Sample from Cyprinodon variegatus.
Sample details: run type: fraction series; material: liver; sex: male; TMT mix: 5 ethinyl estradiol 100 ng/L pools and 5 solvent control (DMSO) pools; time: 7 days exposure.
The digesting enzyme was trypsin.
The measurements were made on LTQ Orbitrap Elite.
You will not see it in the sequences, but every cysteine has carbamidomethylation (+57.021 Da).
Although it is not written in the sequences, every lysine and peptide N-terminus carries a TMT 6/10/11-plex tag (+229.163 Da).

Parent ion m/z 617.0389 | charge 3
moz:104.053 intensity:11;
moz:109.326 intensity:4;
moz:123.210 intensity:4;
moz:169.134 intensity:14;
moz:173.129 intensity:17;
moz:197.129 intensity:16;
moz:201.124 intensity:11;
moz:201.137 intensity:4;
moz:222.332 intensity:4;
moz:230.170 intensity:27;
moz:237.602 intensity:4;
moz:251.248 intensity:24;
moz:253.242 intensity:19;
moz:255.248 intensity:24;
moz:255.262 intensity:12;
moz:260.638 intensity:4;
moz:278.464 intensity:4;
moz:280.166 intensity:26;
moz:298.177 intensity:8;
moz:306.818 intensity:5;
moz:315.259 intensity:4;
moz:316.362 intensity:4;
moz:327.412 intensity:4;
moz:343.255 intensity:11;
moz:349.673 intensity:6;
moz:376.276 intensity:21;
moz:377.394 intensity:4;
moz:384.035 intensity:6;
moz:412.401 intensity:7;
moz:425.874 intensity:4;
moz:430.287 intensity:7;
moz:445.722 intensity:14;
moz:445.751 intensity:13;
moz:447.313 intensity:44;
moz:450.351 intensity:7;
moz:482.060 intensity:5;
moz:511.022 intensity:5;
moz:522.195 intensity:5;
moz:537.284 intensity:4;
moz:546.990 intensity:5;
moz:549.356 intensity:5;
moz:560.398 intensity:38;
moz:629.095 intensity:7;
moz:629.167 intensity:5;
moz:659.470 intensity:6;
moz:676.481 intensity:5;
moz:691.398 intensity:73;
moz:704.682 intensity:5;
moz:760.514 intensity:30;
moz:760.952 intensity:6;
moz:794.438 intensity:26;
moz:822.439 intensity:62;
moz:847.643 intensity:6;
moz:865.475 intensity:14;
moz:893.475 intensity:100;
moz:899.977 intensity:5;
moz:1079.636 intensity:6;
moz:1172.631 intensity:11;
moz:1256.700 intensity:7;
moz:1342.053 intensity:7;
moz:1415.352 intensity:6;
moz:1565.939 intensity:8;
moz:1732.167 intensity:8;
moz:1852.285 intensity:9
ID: LSFGGMAPVTVLAK [99%]
Mods: only the fixed ones
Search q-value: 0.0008
From protein: Xanthine dehydrogenase/oxidase (A0A3Q2CXN6)
Protein positions: 472-485
Precursor neutral mass: 1848.095 Da
Order taken from the database: F3-G5, P8-V9
Fragment annotation:
imm M	104.053
internal PV-CO	169.134
internal VT-CO	173.129
internal PV	197.129
internal VT	201.124
tag ion	230.170
internal PVT-H2O	280.166
internal PVT	298.177
a1	315.259
b1	343.255
y1	376.276
b2	430.287
y2	447.313
a3	549.356
y3	560.398
y4	659.470
b5	691.398
y5	760.514
a6	794.438
b6	822.439
b7	893.475
b10-H2O	1172.631